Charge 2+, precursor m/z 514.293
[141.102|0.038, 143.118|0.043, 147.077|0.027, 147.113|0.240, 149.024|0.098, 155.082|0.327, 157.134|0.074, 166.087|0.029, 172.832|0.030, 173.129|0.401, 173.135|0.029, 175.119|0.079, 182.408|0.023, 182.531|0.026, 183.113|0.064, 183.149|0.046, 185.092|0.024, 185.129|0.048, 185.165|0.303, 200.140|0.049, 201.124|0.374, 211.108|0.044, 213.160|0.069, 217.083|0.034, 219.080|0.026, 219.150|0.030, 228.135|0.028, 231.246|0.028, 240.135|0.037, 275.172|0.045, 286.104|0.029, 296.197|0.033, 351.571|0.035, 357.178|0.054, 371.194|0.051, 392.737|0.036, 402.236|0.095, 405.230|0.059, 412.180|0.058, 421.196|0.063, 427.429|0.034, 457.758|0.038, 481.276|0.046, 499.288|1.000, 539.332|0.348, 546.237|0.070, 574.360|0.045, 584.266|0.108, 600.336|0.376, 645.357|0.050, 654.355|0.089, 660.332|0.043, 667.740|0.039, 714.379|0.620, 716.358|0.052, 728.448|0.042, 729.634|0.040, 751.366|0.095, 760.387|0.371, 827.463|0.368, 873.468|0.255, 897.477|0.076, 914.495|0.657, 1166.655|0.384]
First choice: ISLNTPPGTK
How sure: 0.99
Mods: none; Chemical formula: C45H78N12O15; Bonds covered: 7 of 9; Protein match: Tudor domain-containing protein 3 (Tdrd3, Q91W18); Location: 117-126; Species: Mus musculus; Observed mass: 1026.571 Da; Order not fixed by the main ion series: P7-T9
Assignments:
147.113 y1
155.082 internal-PG
173.129 a2
183.113 b2-H2O
200.140 internal-LN-CO
201.124 b2
228.135 internal-LN
296.197 b3-H2O
402.236 y4
405.230 y8-H2O++
481.276 y5-H2O
499.288 y5
600.336 y6
714.379 y7
827.463 y8
897.477 y9-NH3
914.495 y9

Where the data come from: Source organism: Mus musculus. Recorded for this sample: material: RNA pull-down eluate from differentiated neuronal cell lysate; extract: desthiobiotinylated RNA affinity purification. Proteolysis: trypsin. Instrument for these spectra: Q Exactive HF. Processing: isotope clusters collapsed and converted to charge 1; other peaks left as measured.